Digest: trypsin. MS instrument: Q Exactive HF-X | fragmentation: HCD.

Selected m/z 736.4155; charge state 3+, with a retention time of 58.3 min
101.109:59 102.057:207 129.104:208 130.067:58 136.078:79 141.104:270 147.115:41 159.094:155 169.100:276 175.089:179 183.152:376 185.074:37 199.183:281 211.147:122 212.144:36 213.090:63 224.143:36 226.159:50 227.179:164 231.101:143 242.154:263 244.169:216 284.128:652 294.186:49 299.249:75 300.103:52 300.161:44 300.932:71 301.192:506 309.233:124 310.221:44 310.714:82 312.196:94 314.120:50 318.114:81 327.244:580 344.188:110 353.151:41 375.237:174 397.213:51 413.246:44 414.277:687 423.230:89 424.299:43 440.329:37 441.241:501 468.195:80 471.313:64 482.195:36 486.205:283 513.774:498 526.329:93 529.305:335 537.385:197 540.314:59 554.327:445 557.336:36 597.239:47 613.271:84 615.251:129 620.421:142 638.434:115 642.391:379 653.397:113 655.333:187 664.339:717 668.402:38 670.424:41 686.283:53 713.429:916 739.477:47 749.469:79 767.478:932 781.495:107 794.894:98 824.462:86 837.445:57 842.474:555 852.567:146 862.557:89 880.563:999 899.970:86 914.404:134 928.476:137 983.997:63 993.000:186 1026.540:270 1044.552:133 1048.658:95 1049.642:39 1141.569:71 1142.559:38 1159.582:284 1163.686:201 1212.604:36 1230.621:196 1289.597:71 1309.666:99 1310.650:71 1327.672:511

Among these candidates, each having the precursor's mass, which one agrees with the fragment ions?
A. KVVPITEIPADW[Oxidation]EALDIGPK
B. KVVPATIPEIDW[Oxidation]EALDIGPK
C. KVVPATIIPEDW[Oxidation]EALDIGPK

A fits best.

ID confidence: 90%
Assigned peaks: b8 (880.563) | b7 (767.478) | y7 (713.429) | y12^2+ (664.339) | y4 (414.277) | PAD internal (284.128) | b3 (327.244) | y8 (842.474) | y12 (1327.672) | y3 (301.192) | PITE internal (441.241) | y9-H2O^2+ (513.774) | PITEI internal (554.327) | y6 (642.391) | y5 (529.305) | y10 (1159.582) | PADW[Oxidation] internal (486.205) | PA internal (169.100) | y9-H2O (1026.540) | PA-CO internal (141.104) | y2 (244.169) | y1-H2O (129.104) | imm(E) (102.057) | b11 (1163.686) | b5 (537.385) | y11 (1230.621) | y12-H2O^2+ (655.333) | b7-H2O^2+ (375.237) | imm(W) (159.094) | a8 (852.567) | TE internal (231.101) | b6-H2O (620.421) | y9 (1044.552) | PADW[Oxidation]E internal (615.251) | b3-H2O (309.233) | b2-NH3 (211.147) | b6 (638.434) | ITE internal (344.188) | y12-H2O (1309.666) | b10 (1048.658) | PIT internal (312.196) | b8-H2O (862.557) | y8-H2O (824.462) | b6-H2O^2+ (310.714) | DW[Oxidation] internal (318.114) | b7-H2O (749.469) | a3 (299.249) | y12-NH3 (1310.650) | y10-H2O (1141.569) | TE-H2O internal (213.090) | a1 (101.109) | IPAD internal (397.213) | y2-H2O (226.159) | PIT-H2O internal (294.186) | b3-NH3 (310.221) | ALD internal (300.161) | ALDI internal (413.246) | b4 (424.299) | y1 (147.115) | y10-NH3 (1142.559) | y11-H2O (1212.604)